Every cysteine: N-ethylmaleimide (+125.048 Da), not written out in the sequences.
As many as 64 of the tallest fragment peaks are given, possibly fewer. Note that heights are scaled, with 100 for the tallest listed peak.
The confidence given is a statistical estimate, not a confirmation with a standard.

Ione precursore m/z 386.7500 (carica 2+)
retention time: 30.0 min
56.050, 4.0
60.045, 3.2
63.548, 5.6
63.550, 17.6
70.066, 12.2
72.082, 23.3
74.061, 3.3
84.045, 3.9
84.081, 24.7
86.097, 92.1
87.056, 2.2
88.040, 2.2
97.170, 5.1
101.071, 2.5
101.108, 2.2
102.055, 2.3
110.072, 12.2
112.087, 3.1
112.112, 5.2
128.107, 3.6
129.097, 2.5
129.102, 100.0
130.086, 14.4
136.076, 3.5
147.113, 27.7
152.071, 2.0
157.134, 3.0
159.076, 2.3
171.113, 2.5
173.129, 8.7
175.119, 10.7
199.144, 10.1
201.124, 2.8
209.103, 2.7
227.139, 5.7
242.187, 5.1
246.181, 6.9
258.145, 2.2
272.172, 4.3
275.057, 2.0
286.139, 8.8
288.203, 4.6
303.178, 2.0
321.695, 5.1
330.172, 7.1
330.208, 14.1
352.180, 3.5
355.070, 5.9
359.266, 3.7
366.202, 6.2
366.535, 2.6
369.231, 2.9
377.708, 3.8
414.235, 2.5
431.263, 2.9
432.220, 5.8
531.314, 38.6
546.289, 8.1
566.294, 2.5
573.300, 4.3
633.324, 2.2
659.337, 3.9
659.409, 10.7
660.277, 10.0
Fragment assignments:
147.113,y1 +K
246.181,y2 +V
359.266,y3 +L
531.314,y5 +GD
659.409,y6 +K
330.208,y6++
242.187,b2 +LK
414.235,b4 +GD
129.102,y1-H2O
130.086,y1-NH3
321.695,y6-NH3++
286.139,int GDL
72.082,immonium V
84.081,immonium K-NH3
86.097,immonium L/I
88.040,immonium D
101.108,immonium K
Candidate: LKGDLVK
Certainty: strong
Not ruled out: none
Theoretical neutral mass: 771.4854 Da
Precursor mass error: +0.0 ppm
Share of listed intensity explained: 62%
Bond coverage: 5 of 6
Residues the ladder does not order: G3-D4

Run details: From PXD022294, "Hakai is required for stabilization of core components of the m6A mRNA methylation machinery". Source organism: Drosophila melanogaster. Conditions of this sample: strain: S2R+; material: cells; genotype: control knockdown (lacZ dsRNA). enzyme=trypsin. The spectra come from Q Exactive Plus, and fragmentation was by HCD.